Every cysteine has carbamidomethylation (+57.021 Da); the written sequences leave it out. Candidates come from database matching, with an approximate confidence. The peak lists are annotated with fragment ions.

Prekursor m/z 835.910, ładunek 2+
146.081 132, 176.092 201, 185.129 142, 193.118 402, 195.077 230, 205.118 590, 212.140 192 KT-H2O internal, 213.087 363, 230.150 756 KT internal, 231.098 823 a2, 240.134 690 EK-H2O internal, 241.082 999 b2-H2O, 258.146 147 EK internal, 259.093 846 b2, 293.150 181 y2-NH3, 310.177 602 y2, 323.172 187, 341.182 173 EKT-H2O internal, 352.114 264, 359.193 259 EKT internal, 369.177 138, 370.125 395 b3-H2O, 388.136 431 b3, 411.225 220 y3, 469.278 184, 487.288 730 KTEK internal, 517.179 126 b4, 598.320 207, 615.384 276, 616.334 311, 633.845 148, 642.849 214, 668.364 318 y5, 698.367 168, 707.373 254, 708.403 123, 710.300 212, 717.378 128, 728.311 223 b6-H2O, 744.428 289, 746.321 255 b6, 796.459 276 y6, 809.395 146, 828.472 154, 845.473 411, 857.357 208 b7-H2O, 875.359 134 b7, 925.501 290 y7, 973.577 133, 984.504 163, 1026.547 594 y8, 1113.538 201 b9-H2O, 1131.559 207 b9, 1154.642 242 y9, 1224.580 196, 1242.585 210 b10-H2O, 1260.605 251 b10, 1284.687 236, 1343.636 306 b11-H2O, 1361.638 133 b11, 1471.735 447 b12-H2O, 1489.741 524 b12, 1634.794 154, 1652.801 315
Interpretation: EEEEKTEKKETKY 99%
Formula: C71H115N17O29
Theoretical neutral mass: 1669.8047 Da
Explained intensity: 64%
Bonds covered: 11 of 12
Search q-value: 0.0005
Protein match: Heat shock 70 kDa protein C (hsp-3, P27420)
Location: 20-32
Organism: Caenorhabditis elegans
Termini: one end was not made by the enzyme

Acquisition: The sample analysed here came from Caenorhabditis elegans. Meiotic nuclei isolated from young adults; anti-HA immunoprecipitation of SYP-4::HA, SDS-PAGE, in-gel trypsin or chymotrypsin digestion; nanoLC C18 (HSS T3) coupled to Orbitrap Fusion Lumos, positive mode, data-dependent MS/MS; Mascot search with phospho (STY). Recorded for this sample: strain: syp-4::ha(ie29); gfp::cosa-1(meIs8); genotype: HA-tagged SYP-4, GFP-tagged COSA-1; material: meiotic nuclei from germline; time: young adult (48 hours after L1); medium: peptone-enriched nematode growth medium with E. coli OP50; treatment: bait: anti-HA antibody (SYP-4::HA); extract: anti-HA immunoprecipitation, in-gel digestion. Protein digestion was performed with chymotrypsin.